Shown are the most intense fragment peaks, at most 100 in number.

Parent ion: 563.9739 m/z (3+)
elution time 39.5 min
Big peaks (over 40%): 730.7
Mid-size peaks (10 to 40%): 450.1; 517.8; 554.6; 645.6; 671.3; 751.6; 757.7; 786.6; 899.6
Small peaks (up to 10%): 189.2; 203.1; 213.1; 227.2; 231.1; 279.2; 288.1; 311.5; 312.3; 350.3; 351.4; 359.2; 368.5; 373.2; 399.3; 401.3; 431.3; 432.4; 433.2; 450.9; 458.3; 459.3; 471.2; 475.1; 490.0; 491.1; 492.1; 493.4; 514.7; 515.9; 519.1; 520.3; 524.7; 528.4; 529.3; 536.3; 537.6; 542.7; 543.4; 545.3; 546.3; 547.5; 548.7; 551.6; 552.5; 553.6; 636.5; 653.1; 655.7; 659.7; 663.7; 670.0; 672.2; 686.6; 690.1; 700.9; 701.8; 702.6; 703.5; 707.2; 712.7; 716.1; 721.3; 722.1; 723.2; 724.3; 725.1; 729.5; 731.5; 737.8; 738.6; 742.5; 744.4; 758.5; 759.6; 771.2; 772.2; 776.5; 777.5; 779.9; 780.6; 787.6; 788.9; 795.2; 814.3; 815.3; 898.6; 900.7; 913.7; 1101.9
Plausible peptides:
1. TEGISTTKIKEEIAGL (0.90)
Chemical formula: C73H128N18O27
Calculated monoisotopic mass: 1688.9196 Da
Precursor mass error: -11.7 ppm
Backbone bonds with an ion: 6 of 15
Order taken from the database: T1-E2, S5-T7, K8-A14
Matched peaks: 189.2 = y2 +GL, 645.6 = y12(2+), 730.7 = y14(2+) +GI, 231.1 = b2 +TE, 288.1 = b3 +G, 401.3 = b4 +I, 690.1 = b7 +STT, 751.6 = b14(2+), 779.9 = b15(2+) +G, 203.1 = a2

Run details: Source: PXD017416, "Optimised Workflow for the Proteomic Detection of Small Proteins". Taxon: Bacillus subtilis subsp. subtilis str. 168. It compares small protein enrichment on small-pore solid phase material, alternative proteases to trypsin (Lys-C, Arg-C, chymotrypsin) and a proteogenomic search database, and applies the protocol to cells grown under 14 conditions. Recorded for this sample: strain: 168 trp+; material: cells (intracellular proteins); extract: Arg-C digest; method: LTQ Orbitrap Elite, CID. The proteins were cleaved with trypsin. Fragmentation technique: CID. MS2 resolution: low (0.5 m/z tolerance).